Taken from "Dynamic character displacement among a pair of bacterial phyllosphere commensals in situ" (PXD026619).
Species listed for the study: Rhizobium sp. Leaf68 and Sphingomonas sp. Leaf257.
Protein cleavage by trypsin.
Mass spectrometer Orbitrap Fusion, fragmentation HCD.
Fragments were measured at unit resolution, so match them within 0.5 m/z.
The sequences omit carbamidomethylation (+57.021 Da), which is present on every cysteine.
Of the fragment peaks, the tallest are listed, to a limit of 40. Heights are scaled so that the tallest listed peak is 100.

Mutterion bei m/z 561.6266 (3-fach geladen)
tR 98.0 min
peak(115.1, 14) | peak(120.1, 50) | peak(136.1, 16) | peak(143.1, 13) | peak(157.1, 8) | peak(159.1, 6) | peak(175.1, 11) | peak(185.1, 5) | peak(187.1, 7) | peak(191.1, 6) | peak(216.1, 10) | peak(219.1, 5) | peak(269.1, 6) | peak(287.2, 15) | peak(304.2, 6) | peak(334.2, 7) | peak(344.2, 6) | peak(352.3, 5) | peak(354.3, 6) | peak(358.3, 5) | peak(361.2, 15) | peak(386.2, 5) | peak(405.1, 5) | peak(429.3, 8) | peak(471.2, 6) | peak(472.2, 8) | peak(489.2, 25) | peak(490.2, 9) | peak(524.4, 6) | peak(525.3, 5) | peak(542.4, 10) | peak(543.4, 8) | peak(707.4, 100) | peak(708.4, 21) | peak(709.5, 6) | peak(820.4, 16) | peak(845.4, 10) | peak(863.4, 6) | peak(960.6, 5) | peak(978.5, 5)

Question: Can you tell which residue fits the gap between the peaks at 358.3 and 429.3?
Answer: A residue mass of 71.0, that of alanine (A), matches the observed gap of 71.0.

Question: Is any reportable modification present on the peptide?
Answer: Nope.

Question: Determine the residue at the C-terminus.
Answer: Arginine, symbol R.

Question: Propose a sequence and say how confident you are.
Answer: AASQALYGTLFAQWR 99%

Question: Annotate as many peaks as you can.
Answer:
mz,ion
115.1,a2+
120.1,immonium F
136.1,immonium Y
143.1,b2+
157.1,y1-H2O+
159.1,immonium W
175.1,y1+
354.3,y5++
358.3,b4+
361.2,y2+
429.3,b5+
471.2,y3-H2O+
472.2,y3-NH3+
489.2,y3+
490.2,y3+ isotope
542.4,b6+
707.4,y5+
708.4,y5+ isotope
820.4,y6+
845.4,b9-H2O+
863.4,b9+
960.6,y8-H2O+
978.5,y8+

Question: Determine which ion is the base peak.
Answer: Assignment for m/z 707.4: y5+, i.e. the last 5 residues (FAQWR), charge 1+.